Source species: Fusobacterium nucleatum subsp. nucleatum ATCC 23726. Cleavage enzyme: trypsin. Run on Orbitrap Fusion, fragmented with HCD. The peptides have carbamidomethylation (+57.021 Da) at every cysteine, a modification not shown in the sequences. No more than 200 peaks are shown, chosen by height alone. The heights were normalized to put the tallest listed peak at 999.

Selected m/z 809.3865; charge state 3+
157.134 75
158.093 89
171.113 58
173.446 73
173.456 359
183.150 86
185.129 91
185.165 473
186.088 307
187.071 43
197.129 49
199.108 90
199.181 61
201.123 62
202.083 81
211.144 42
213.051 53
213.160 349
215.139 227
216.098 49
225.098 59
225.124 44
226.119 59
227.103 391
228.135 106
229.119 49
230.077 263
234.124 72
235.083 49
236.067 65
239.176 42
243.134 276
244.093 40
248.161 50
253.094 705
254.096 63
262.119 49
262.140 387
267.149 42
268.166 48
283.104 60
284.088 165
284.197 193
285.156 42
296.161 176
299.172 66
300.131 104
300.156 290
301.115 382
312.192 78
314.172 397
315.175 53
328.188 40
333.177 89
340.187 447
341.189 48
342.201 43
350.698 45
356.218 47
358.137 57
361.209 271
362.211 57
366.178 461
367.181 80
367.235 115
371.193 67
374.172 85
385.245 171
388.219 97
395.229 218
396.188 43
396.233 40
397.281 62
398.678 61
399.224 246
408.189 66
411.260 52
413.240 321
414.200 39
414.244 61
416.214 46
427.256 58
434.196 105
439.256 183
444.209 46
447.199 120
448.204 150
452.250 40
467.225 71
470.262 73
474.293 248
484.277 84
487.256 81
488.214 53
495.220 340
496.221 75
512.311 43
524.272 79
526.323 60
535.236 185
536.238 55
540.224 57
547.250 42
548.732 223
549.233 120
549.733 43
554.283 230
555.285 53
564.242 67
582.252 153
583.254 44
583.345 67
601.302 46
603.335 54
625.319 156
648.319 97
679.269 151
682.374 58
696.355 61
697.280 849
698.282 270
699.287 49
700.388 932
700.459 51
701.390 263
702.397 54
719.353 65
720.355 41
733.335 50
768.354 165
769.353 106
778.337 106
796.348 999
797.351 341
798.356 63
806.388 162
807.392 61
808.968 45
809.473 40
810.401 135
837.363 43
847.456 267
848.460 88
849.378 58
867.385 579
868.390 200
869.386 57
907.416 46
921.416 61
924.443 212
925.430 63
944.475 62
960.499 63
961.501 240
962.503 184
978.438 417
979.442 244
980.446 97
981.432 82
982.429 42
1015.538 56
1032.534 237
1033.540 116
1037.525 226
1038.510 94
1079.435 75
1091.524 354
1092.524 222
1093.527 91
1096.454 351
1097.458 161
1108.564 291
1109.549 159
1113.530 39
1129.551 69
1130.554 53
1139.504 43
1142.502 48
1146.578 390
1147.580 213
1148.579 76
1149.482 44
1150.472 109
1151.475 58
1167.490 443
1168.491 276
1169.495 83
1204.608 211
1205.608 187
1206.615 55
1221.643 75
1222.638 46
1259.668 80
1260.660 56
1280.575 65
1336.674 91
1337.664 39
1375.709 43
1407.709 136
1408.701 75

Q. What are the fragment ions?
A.
- int AI-CO, 157.134
- int AN-CO, 158.093
- int VA, 171.113
- int AI, 185.129
- int IV-CO, 185.165
- int AN, 186.088
- int DA, 187.071
- int PE-CO, 199.108
- int ND-CO, 202.083
- int IV, 213.160
- int IE-CO, 215.139
- a2, 225.098
- int IE-H2O, 225.124
- int PE, 227.103
- int IN, 228.135
- int ND, 230.077
- int NF-CO, 234.124
- b2-H2O, 235.083
- int IE, 243.134
- b2, 253.094
- b2 isotope, 254.096
- int NF, 262.119
- y2, 262.140
- int VAN, 285.156
- int AIN, 299.172
- int NAN, 300.131
- int DAI, 300.156
- int AND, 301.115
- int IVD, 328.188
- int PEI, 340.187
- int PEI isotope, 341.189
- int EIV, 342.201
- y6++, 350.698
- y3, 361.209
- y3 isotope, 362.211
- b3, 366.178
- b3 isotope, 367.181
- int FPE, 374.172
- b7++, 398.678
- int NDAI, 414.200
- b8++, 434.196
- int PEIV, 439.256
- int NANF, 447.199
- a4, 467.225
- y4, 474.293
- int FPEI, 487.256
- int NFPE, 488.214
- b4, 495.220
- b4 isotope, 496.221
- b10++, 548.732
- b10++ isotope, 549.233
- b10++ 2nd isotope, 549.733
- int PEIVD, 554.283
- int PEIVD isotope, 555.285
- b5-H2O, 564.242
- b5, 582.252
- b5 isotope, 583.254
- y5, 603.335
- b6-H2O, 679.269
- y6-H2O, 682.374
- b6, 697.280
- b6 isotope, 698.282
- b6 2nd isotope, 699.287
- y6, 700.388
- y6 isotope, 701.390
- y6 2nd isotope, 702.397
- b14++, 733.335
- a7, 768.354
- a7 isotope, 769.353
- b7-H2O, 778.337
- b7, 796.348
- b7 isotope, 797.351
- b7 2nd isotope, 798.356
- y7, 847.456
- y7 isotope, 848.460
- b8-H2O, 849.378
- b8, 867.385
- b8 isotope, 868.390
- b8 2nd isotope, 869.386
- y8-NH3, 944.475
- y8, 961.501
- y8 isotope, 962.503
- b9, 981.432
- b9 isotope, 982.429
- y9, 1032.534
- y9 isotope, 1033.540
- b10-NH3, 1079.435
- b10, 1096.454
- b10 isotope, 1097.458
- y10-NH3, 1129.551
- y10-NH3 isotope, 1130.554
- a11, 1139.504
- y10, 1146.578
- y10 isotope, 1147.580
- y10 2nd isotope, 1148.579
- b11-H2O, 1149.482
- b11-NH3, 1150.472
- b11-NH3 isotope, 1151.475
- b11, 1167.490
- b11 isotope, 1168.491
- b11 2nd isotope, 1169.495
- y11, 1259.668
- b12, 1280.575

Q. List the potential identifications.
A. {"DHIESDVANDAINANFPEIVDK": "99%"}

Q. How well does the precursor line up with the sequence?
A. theoretical_mz=809.3872; error=-0.9 ppm.

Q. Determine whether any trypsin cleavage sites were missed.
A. None were missed.

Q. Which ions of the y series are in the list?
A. y2, y3, y4, y5, y6, y7, y8, y9, y10 and y11.